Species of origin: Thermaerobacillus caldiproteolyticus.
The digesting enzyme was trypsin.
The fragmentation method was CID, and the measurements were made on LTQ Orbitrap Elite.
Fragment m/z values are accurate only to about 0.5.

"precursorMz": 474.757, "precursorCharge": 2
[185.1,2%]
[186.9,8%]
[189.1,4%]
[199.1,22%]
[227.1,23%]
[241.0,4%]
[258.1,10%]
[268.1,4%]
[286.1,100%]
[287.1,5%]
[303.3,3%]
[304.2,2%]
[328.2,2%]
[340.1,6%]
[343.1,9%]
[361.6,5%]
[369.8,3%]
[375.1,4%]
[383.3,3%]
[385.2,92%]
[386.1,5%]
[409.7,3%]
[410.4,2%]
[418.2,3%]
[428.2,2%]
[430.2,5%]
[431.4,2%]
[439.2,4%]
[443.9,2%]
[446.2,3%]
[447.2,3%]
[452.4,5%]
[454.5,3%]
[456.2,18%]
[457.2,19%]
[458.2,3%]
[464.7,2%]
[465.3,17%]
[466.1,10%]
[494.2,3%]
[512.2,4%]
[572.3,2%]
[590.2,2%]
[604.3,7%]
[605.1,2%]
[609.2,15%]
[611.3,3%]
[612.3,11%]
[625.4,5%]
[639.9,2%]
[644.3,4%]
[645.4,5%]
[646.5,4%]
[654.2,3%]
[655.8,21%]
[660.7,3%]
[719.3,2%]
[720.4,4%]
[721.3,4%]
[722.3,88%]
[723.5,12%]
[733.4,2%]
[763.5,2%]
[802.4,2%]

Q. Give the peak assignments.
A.
722.3 → y6
227.1 → b2
199.1 → a2
609.2 → y5
723.5 → y6 13C
258.1 → y2-H2O
340.1 → b3
494.2 → y4
802.4 → b7

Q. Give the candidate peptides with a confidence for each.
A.
#1 LIIDAM[Oxidation]EK	98%